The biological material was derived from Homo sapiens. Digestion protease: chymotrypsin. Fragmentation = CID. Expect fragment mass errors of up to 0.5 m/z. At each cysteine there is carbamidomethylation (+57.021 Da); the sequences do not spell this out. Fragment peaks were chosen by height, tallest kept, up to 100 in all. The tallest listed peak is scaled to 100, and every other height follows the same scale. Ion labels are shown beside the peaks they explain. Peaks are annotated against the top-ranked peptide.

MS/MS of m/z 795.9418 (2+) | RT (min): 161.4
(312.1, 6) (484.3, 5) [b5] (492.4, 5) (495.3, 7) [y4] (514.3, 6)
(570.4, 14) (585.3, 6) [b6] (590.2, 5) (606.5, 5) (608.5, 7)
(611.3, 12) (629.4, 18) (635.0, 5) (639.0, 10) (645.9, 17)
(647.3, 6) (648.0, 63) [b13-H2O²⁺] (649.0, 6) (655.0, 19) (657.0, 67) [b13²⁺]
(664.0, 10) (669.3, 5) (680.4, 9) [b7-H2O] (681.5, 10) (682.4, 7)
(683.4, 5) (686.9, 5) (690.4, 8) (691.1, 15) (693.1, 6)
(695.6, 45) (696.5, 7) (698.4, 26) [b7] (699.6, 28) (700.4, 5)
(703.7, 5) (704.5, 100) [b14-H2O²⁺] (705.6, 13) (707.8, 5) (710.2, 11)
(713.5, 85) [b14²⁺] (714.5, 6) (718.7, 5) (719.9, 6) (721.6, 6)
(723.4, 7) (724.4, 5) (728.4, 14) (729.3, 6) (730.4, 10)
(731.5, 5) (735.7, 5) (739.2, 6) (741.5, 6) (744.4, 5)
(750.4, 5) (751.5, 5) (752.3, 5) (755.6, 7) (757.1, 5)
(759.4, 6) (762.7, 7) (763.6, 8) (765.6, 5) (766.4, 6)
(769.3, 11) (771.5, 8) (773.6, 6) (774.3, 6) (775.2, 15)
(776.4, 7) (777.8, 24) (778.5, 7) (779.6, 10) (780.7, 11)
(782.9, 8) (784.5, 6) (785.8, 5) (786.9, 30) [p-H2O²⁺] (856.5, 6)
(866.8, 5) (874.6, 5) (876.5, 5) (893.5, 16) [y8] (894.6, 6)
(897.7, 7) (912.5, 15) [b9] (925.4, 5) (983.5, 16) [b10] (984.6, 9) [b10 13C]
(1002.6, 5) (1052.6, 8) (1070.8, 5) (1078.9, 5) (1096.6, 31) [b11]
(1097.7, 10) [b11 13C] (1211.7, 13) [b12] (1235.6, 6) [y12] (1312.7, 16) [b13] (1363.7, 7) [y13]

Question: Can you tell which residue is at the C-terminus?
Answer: Phenylalanine [F].

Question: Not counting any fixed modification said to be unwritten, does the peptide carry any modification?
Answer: No modification to report.

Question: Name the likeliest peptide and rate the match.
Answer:
  NIKGATIVDALDTLF (99%)

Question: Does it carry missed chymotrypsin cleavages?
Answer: missed=2; after L11 and L14.

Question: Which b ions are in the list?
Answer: b5, b6, b7, b9, b10, b11, b12, b13 and b14.